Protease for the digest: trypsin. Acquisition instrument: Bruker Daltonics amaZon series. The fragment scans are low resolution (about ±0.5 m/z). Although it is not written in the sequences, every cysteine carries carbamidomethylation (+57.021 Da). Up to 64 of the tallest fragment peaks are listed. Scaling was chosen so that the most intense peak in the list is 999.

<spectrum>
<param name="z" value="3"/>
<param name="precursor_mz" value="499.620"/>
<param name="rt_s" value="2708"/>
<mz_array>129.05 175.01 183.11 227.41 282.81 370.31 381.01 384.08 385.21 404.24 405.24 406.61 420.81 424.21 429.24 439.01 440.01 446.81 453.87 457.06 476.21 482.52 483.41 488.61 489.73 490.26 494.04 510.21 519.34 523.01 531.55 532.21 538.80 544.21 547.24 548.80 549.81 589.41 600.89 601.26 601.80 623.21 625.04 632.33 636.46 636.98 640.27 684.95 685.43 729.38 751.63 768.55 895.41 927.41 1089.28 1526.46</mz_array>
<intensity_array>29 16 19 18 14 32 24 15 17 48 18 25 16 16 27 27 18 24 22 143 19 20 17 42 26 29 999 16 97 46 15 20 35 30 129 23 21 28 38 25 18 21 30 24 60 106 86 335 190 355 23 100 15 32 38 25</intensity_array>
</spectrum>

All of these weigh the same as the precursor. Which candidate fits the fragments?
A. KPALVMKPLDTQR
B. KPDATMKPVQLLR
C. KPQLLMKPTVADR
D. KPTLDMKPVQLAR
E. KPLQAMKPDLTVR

A
b and y ion matches: 15 for A, 4 for B, 4 for C, 5 for D and 5 for E.

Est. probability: 99%
Peak labels:
404.24: y3
405.24: y3 M+1
429.24: y7^2+
457.06: y12^3+
494.04: precursor-18^3+
519.34: y4
544.21: y9^2+
547.24: b10^2+
600.89: y10^2+
632.33: y5
636.46: y11^2+
640.27: b6
684.95: y12^2+
729.38: y6
768.55: b7